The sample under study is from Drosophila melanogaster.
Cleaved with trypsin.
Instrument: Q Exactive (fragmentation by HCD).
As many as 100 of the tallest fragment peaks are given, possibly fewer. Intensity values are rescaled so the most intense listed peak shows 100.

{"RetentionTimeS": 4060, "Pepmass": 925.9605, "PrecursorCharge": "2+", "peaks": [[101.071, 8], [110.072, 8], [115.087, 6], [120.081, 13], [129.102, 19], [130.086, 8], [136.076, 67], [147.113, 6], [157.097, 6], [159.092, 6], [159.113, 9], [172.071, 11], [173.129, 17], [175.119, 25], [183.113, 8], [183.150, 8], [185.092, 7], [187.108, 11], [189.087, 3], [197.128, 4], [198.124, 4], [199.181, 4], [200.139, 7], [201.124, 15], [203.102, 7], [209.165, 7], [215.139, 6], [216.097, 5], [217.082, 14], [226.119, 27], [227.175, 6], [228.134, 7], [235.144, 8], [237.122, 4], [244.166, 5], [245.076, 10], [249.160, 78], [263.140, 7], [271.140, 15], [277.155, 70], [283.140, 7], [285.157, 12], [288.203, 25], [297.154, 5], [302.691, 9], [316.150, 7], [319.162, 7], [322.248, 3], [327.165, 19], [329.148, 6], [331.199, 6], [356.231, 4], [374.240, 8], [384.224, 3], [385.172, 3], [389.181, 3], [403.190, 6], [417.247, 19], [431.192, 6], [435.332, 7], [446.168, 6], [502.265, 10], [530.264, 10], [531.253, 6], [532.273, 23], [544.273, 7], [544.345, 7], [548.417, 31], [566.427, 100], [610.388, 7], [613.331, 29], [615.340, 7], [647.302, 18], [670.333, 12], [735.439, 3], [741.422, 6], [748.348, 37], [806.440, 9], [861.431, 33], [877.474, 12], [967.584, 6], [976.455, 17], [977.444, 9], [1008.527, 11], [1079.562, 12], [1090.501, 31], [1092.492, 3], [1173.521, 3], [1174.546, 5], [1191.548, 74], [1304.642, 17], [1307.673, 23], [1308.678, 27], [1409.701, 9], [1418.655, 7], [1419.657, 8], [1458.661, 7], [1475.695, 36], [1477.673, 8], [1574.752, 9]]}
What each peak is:
mz,ion
175.119,y1+ +R
288.203,y2+ +L
417.247,y3+ +E
532.273,y4+ +D
647.302,y5+ +D
748.348,y6+ +T
861.431,y7+ +I
976.455,y8+ +D
1090.501,y9+ +N
1191.548,y10+ +T
1304.642,y11+ +L
1475.695,y13+ +GN
1574.752,y14+ +V
277.155,b2+ +LY
1458.661,y13-NH3+
530.264,b5-NH3+
249.160,a2+
129.102,int. VG-CO
157.097,int. VG
172.071,int. GN
189.087,int. TD-CO
197.128,int. LT-H2O
200.139,int. NL-CO
215.139,int. LT
216.097,int. TN
217.082,int. TD
228.134,int. NL
235.144,int. YV-CO
245.076,int. DE
263.140,int. YV
271.140,int. VGN
285.157,int. GNL
384.224,int. VGNL
136.076,Y immonium
Peptide: LYVGNLTNDITDDELR
Estimated confidence: almost certain, 99%
Molecular formula: C79H127N21O30
Mass error: +0.4 ppm
Share of listed intensity explained: 52%
Bond coverage: 13 of 15
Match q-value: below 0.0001
Measured neutral mass: 1849.906 Da
Order taken from the database: L1-Y2, G4-N5